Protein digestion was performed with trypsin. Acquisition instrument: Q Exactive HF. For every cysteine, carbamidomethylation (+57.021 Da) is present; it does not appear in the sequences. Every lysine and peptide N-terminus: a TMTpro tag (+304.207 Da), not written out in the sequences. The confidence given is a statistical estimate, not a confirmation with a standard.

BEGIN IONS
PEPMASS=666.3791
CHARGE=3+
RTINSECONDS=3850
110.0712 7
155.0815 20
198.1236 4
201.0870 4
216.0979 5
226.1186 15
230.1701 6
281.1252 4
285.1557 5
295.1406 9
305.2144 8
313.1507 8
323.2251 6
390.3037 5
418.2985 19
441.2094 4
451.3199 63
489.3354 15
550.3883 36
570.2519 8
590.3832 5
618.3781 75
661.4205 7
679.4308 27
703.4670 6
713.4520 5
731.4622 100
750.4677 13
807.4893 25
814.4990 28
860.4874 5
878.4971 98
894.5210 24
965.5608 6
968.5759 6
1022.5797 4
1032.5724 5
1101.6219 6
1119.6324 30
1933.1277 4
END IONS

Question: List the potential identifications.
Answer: IAELM[+15.9949]PGASGAEVK - 99%

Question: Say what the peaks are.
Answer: internal-PG = 155.0815; internal-AE = 201.0870; internal-GAS = 216.0979; internal-PGA = 226.1186; cleaved tag = 305.2144; internal-PGAS = 313.1507; a1 = 390.3037; b1 = 418.2985; internal-PGASGA = 441.2094; y1 = 451.3199; b2 = 489.3354; y2 = 550.3883; a3 = 590.3832; b3 = 618.3781; y3-18 = 661.4205; y3 = 679.4308; a4 = 703.4670; b4-18 = 713.4520; b4 = 731.4622; y4 = 750.4677; y5 = 807.4893; b5-64 = 814.4990; b5-18 = 860.4874; b5 = 878.4971; y6 = 894.5210; y7 = 965.5608; b7-64 = 968.5759; y8 = 1022.5797; b7 = 1032.5724; y9-18 = 1101.6219; y9 = 1119.6324

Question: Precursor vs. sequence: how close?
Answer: The computed m/z is 666.3793; the error is therefore -0.3 ppm.

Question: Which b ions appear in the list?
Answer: b1, b2, b3, b4, b5 and b7.